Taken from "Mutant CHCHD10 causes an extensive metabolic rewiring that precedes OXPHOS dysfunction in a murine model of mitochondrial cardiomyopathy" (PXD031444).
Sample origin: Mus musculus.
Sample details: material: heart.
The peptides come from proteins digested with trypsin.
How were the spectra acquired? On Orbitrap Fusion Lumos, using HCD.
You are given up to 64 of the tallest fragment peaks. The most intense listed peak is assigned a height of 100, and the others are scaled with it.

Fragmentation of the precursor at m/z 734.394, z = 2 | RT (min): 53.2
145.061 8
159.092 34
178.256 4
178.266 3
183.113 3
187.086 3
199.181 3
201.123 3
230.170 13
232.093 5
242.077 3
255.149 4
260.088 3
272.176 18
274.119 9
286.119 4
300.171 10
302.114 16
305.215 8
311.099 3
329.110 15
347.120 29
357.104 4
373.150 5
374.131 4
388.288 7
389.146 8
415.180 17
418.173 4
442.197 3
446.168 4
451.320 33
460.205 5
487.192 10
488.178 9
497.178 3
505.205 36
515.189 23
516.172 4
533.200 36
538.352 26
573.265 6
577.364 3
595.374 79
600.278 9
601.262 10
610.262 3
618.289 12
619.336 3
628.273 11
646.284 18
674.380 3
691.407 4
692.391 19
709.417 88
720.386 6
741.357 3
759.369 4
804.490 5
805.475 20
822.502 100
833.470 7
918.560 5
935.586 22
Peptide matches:
#1 SGSDWILNGSK(tmtpro), probability 99%
Elemental formula: C58[13C]7H103N15[15N]2O21
Matched intensity: 81%
Bonds covered: 9 of 10
Organism: Mus musculus
Peak assignments: b2 (145.061), immonium W (159.092), b3 (232.093), int. GSD-18 (242.077), int. GSD (260.088), int. WI-28 (272.176), int. DW-28 (274.119), int. WI (300.171), int. DW (302.114), whole tag (305.215), b4-18 (329.110), b4 (347.120), int. SDW (389.146), int. GSDW (446.168), y1 (451.320), a5 (505.205), b5-18 (515.189), b5 (533.200), y2 (538.352), y3-18 (577.364), y3 (595.374), a6 (618.289), b6-18 (628.273), b6 (646.284), y4-18 (691.407), y4-17 (692.391), y4 (709.417), b7-18 (741.357), b7 (759.369), y5-18 (804.490), y5-17 (805.475), y5 (822.502), y6-17 (918.560), y6 (935.586)